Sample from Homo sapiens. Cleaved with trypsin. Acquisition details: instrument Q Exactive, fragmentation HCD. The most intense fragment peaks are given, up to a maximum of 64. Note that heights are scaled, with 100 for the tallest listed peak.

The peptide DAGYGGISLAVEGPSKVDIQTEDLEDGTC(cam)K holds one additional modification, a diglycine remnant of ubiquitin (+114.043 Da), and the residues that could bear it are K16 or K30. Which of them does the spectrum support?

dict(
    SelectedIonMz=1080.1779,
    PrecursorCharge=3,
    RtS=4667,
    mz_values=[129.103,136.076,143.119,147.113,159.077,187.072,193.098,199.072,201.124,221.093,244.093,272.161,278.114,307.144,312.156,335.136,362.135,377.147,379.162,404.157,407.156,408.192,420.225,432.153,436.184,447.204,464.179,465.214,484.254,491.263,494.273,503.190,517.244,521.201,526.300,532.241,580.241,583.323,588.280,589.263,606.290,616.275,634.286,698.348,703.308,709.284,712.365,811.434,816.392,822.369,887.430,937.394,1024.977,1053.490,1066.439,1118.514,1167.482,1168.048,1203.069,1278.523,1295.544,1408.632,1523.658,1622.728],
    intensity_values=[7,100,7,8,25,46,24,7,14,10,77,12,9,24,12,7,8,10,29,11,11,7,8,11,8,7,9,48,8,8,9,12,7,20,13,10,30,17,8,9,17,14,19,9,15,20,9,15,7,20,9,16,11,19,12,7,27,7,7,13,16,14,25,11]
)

The position is K16, as in DAGYGGISLAVEGPSK(gg)VDIQTEDLEDGTC(cam)K. Judged by y4 at 465.214, y5 at 580.241 and y10 at 1167.482, the fit is to K16 and not to K30.

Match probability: 0.99
Fragment matches: y1 147.113, y2 307.144, y3 408.192, y4 465.214, y5 580.241, y6 709.284, y7 822.369, y8 937.394, y9 1066.439, y10 1167.482, y11 1295.544, y12 1408.632, y13 1523.658, y14 1622.728, y17²⁺ 1024.977, y18²⁺ 1053.490, y21²⁺ 1203.069, b2 187.072, b3 244.093, b4 407.156, b5 464.179, b6 521.201, b7 634.286, y1-H2O 129.103, y4-H2O 447.204, y11-NH3 1278.523, b6-H2O 503.190, b7-H2O 616.275, b8-H2O 703.308, b9-H2O 816.392, b10-H2O 887.430, a2 159.077, a4 379.162, a5 436.184, a7 606.290, internal GY-CO 193.098, internal IS 201.124, internal GY 221.093, internal SLA 272.161, internal GYG 278.114, internal GYGG 335.136, internal GPSK(gg) 484.254, internal PSK(gg)V 526.300, Y immonium 136.076